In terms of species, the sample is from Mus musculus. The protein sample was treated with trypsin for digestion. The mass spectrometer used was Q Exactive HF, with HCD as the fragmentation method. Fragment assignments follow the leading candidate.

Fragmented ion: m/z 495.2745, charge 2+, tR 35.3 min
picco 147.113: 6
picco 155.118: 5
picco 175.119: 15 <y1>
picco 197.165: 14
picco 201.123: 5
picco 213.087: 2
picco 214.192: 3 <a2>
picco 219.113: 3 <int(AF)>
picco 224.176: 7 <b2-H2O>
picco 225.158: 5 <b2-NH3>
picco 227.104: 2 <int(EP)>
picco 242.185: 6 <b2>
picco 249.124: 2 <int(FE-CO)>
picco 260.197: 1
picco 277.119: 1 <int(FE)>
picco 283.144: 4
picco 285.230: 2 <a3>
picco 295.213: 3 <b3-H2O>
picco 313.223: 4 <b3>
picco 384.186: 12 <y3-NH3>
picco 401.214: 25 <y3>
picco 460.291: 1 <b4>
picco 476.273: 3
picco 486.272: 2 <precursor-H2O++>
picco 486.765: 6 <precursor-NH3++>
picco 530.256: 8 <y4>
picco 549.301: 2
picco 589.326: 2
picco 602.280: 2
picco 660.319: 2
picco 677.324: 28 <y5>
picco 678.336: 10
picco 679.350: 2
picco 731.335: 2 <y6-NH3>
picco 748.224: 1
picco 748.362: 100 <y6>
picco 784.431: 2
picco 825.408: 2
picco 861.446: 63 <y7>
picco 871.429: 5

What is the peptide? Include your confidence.
KLAFEPER
Probability correct: 99%

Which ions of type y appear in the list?
y1, y3, y4, y5, y6 and y7.

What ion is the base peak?
For m/z 748.362, the assignment is y6: the last 6 residues (AFEPER), charge 1+.

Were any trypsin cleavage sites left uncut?
Missed after K1; count 1.